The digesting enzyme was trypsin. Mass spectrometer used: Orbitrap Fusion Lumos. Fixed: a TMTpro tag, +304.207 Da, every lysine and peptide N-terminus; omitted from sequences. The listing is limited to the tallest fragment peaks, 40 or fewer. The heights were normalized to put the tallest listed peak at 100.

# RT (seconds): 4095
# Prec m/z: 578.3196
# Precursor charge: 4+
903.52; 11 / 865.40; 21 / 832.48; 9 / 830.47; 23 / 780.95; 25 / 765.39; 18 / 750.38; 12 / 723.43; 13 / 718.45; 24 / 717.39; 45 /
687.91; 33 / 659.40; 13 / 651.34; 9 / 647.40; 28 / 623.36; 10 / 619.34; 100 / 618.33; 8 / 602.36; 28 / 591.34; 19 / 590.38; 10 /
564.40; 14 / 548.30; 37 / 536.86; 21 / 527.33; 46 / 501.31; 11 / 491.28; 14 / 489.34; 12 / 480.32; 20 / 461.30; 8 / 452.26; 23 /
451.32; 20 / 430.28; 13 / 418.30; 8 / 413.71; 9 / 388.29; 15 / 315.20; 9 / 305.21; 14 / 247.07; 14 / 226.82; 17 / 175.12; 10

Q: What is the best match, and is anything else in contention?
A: ADGAMDAGNMLKPALAR
Chance of being right: 0.99

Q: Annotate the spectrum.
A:
- 175.12: y1
- 430.28: y4
- 527.33: y5
- 480.32: y6++
- 536.86: y7++
- 659.40: y9++
- 687.91: y10++
- 723.43: y11++
- 780.95: y12++
- 491.28: b2
- 548.30: b3
- 619.34: b4
- 750.38: b5
- 865.40: b6
- 591.34: a4
- 247.07: int MD
- 305.21: cleaved tag
Probable co-eluting peptide: LATGANALDTAAAIR, 3+, precursor 578.33. Ions: b2 489.34, y5 501.31, b3 590.38, y6 602.36, b4 647.40, y7 717.39, y8 830.47, b6 832.48, b7 903.52